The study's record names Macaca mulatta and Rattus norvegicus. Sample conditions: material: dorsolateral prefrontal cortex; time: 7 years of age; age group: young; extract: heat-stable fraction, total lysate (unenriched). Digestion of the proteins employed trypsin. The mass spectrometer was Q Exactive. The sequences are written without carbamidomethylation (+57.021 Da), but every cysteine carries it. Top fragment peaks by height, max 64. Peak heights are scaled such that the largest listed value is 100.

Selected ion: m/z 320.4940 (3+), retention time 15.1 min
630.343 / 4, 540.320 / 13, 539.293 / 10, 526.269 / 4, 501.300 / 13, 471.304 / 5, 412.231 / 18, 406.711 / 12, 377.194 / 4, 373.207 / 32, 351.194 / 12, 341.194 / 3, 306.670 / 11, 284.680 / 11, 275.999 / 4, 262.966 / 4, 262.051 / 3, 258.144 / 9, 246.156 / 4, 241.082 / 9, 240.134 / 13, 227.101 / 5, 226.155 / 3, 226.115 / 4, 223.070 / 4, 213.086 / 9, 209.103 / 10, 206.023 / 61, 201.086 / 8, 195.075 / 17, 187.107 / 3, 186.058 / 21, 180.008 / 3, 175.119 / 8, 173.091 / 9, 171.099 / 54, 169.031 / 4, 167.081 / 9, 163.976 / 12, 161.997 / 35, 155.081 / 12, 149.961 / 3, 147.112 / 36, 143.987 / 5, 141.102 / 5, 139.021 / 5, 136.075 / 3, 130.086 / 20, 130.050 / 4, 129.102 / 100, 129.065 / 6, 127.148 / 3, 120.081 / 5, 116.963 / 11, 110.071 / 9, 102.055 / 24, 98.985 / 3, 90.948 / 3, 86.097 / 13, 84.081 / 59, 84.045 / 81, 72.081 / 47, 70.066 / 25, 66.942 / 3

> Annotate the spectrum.
y1 +K 147.112; y3 +PE 373.207; y3(2+) 187.107; y4 +K 501.300; y5 +E 630.343; y6(2+) +A 351.194; y1-18 129.102; y1-17 130.086; y2-18 258.144; y5-18(2+) 306.670; y7-18(2+) 406.711; b2-18 241.082; a1 102.055; P immonium 70.066; E-18 immonium 84.045; K-17 immonium 84.081

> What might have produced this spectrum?
  EEAEKPEK 0.99

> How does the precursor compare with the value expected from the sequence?
The calculated m/z comes out at 320.4942, for an error of -0.6 ppm.

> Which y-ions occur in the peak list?
y1, y3, y4, y5 and y6.

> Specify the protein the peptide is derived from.
Glucosidase 2 subunit beta (EGK_10129, G7NL79, Macaca mulatta), residues 181 to 188 (not unique: other genes encoding it, 1).